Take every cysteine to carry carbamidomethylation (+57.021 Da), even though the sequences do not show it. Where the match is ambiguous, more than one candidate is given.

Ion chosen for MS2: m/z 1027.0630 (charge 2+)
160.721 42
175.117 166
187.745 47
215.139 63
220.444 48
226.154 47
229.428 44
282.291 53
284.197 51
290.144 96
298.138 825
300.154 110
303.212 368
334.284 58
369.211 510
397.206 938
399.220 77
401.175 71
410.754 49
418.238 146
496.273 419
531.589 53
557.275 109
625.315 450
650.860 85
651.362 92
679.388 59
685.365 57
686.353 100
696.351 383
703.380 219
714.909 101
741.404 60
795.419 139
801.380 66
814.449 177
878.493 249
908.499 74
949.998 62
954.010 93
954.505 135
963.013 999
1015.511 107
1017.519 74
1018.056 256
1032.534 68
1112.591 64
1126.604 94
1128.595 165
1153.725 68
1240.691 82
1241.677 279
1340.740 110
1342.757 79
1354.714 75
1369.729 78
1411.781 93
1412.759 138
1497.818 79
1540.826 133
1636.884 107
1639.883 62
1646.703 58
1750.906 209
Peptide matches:
- [Delta:H(2)C(2)]-VGDVVEAVILTLDREDRK | fairly high
Mods: an acetaldehyde adduct on the N-terminus; Cleavages seen: 12 of 17; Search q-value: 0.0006; Observed mass: 2052.111 Da; Order not shown by the fragments: V1-D3, T11-D13, R14-E15
Labelled peaks: b4 = 397.206; b3 = 298.138; a4 = 369.211; b6 = 625.315; b5 = 496.273; b7 = 696.351; y2 = 303.212; y10-NH3 = 1241.677; precursor-H2O++ = 1018.056; y15++ = 878.493; y5 = 703.380; b16 = 1750.906; y9-NH3 = 1128.595; y3 = 418.238; b8 = 795.419; b17++ isotope = 954.505; y13-NH3 = 1540.826; y11-NH3 = 1340.740; int VEA = 300.154; int REDR = 557.275; y8-NH3 = 1015.511; y12++ = 714.909; y5-NH3 = 686.353; y12-NH3 = 1411.781; b17++ = 954.010; y10-H2O = 1240.691; int VVEA = 399.220; b9 = 908.499; int DRE = 401.175; y8 = 1032.534; y6-NH3 = 801.380; int LT = 215.139; y14-NH3 = 1639.883; y11++ = 679.388; y5-H2O = 685.365; int AVI = 284.197

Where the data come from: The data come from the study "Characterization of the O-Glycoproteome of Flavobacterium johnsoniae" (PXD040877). Taxon: Flavobacterium johnsoniae UW101. The sample: strain: UW101; material: soluble fraction; extract: SDS-PAGE gel bands, trypsin digest. Proteolysis was carried out with trypsin. These spectra were measured on Orbitrap Fusion Lumos.